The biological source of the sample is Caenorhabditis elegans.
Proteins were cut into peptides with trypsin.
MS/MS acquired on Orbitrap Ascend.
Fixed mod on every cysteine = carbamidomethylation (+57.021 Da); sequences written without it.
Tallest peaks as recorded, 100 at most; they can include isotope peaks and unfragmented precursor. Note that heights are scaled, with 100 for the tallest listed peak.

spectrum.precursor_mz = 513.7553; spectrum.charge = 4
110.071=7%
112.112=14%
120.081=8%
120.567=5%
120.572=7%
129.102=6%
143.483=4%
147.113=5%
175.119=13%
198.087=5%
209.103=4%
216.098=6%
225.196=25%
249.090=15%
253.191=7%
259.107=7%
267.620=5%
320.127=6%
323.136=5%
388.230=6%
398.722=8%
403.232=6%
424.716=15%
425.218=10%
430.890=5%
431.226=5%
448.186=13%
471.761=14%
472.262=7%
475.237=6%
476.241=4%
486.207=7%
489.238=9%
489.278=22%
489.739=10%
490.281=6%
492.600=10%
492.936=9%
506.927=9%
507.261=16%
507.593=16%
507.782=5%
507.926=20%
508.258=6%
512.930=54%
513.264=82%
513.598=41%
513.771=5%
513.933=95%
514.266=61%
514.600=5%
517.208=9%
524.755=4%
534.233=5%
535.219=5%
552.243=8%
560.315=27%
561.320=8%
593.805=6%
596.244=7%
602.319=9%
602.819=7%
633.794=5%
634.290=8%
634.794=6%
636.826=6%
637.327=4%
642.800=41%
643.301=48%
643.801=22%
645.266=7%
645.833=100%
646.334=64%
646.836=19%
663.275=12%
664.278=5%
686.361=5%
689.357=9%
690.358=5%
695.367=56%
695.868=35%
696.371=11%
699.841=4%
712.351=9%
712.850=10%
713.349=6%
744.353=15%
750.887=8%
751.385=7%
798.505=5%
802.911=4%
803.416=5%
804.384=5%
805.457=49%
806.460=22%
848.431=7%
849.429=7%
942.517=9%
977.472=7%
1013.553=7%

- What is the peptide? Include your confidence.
  M(ox)TAQSQVSW(kyn)AHPEYIKR 0.90

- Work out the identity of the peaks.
  y1 175.119; y6 805.457; y6^2+ 403.232; y7 942.517; y7^2+ 471.761; y8 1013.553; y9^2+ 602.319; y10^2+ 645.833; y10^3+ 430.890; y11^2+ 695.367; y13^2+ 802.911; b2 249.090; b3 320.127; b4 448.186; b5 535.219; b6 663.275; y9-NH3^2+ 593.805; y10-H2O^2+ 636.826; y11-H2O^2+ 686.361; y12-NH3^2+ 750.887; b5-H2O 517.208; b6-H2O 645.266; int(QS-H2O) 198.087; int(AH) 209.103; int(QS) 216.098; int(SW(kyn)AH) 486.207; immonium H 110.071; y10^3+ iso1 431.226; y7^2+ iso1 472.262; y9^2+ iso1 602.819; y10-H2O^2+ iso1 637.327; y10^2+ iso1 646.334; y10^2+ iso2 646.836; b6 iso1 664.278; y11^2+ iso1 695.868; y11^2+ iso2 696.371; y12-NH3^2+ iso1 751.385; y13^2+ iso1 803.416; y6 iso1 806.460

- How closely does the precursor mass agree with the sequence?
  The calculated m/z equals 513.7546; accordingly, the error equals +1.3 ppm.

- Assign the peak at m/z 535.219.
  m/z 535.219: b5, the first 5 residues (MTAQS), charge 1+.

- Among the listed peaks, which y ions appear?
  y1, y6, y7, y8, y9, y10, y11 and y13.